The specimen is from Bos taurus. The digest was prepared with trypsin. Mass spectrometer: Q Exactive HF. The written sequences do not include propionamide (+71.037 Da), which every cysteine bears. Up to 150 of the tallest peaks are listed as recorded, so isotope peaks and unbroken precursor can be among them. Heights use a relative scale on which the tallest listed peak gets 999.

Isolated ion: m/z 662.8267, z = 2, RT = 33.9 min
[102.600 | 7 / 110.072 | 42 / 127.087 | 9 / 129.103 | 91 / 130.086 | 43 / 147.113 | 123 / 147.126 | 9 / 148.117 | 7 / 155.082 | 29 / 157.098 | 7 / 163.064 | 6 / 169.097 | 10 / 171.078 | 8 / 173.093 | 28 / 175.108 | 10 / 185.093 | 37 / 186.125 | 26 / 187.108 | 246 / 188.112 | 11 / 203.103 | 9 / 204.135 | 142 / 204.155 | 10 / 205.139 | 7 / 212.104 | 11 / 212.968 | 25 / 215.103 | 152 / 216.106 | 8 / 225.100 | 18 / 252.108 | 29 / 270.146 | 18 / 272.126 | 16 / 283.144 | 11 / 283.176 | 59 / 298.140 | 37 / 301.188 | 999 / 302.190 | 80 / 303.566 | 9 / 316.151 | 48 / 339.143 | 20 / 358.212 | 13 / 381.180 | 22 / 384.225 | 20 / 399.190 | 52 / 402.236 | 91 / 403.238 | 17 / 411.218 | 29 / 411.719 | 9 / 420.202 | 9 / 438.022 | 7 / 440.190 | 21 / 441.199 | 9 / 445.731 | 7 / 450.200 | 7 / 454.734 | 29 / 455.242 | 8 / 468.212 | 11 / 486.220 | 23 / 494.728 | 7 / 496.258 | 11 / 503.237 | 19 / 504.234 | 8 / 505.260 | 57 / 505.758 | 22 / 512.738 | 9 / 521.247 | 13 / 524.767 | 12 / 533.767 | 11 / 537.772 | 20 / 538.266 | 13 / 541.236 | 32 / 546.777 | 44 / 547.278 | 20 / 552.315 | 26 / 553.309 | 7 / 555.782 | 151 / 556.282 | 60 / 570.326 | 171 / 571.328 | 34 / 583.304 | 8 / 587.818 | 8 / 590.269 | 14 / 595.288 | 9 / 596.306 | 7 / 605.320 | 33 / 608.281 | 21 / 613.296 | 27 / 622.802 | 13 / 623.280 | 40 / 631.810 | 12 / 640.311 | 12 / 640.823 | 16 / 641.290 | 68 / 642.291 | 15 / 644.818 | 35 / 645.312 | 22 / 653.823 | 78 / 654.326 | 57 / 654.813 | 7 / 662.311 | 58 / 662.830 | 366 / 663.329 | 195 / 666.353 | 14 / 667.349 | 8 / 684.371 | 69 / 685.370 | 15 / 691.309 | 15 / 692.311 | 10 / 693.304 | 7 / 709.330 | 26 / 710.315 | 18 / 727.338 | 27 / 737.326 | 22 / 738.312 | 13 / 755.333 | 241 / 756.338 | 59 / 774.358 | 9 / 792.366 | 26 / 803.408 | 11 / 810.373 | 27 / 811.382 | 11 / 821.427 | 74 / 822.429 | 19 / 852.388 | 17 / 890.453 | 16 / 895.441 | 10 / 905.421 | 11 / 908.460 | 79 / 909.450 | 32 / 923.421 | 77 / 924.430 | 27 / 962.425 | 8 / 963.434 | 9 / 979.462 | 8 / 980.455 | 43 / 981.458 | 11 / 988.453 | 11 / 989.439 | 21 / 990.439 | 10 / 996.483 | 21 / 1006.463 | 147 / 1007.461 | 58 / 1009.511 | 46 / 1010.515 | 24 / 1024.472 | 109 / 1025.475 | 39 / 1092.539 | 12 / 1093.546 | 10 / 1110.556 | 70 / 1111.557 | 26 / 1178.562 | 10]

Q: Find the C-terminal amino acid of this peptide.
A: Residue: lysine (K).

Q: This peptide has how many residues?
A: Length: 13 residues.

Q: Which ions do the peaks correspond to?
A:
mz,ion
147.113,y1+ +K
204.135,y2+ +G
301.188,y3+ +P
402.236,y4+ +T
570.326,y6+ +PA
684.371,y7+ +N
821.427,y8+ +H
411.218,y8++
908.460,y9+ +S
454.734,y9++
1009.511,y10+ +T
505.260,y10++
1110.556,y11+ +T
555.782,y11++
605.320,y12++ +V
215.103,b2+ +DV
316.151,b3+ +T
641.290,b6+ +TSH
755.333,b7+ +N
852.388,b8+ +P
923.421,b9+ +A
1024.472,b10+ +T
512.738,b10++
129.103,y1-H2O+
130.086,y1-NH3+
186.125,y2-H2O+
283.176,y3-H2O+
384.225,y4-H2O+
552.315,y6-H2O+
666.353,y7-H2O+
890.453,y9-H2O+
445.731,y9-H2O++
496.258,y10-H2O++
1092.539,y11-H2O+
546.777,y11-H2O++
596.306,y12-H2O++
298.140,b3-H2O+
399.190,b4-H2O+
486.220,b5-H2O+
623.280,b6-H2O+
737.326,b7-H2O+
738.312,b7-NH3+
905.421,b9-H2O+
1006.463,b10-H2O+
187.108,a2+
613.296,a6+
727.338,a7+
996.483,a10+
653.823,precursor-H2O++
662.830,precursor++
127.087,internal PG-CO
155.082,internal PG
169.097,internal PA
173.093,internal AT
175.108,internal TT-CO
185.093,internal TT-H2O
203.103,internal TT
212.104,internal NP
225.100,internal SH
252.108,internal HN
270.146,internal PAT
339.143,internal SHN
420.202,internal HNPA
440.190,internal TSHN
110.072,immonium H
148.117,y1+ isotope
188.112,a2+ isotope
205.139,y2+ isotope
216.106,b2+ isotope
302.190,y3+ isotope
403.238,y4+ isotope
411.719,y8++ isotope
505.758,y10++ isotope
547.278,y11-H2O++ isotope
556.282,y11++ isotope
571.328,y6+ isotope
642.291,b6+ isotope
654.326,precursor-H2O++ isotope
663.329,precursor++ isotope
685.370,y7+ isotope
756.338,b7+ isotope
822.429,y8+ isotope
924.430,b9+ isotope
1007.461,b10-H2O+ isotope
1010.515,y10+ isotope
1025.475,b10+ isotope
1093.546,y11-H2O+ isotope
1111.557,y11+ isotope

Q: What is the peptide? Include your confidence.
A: DVTTSHNPATPGK - 99%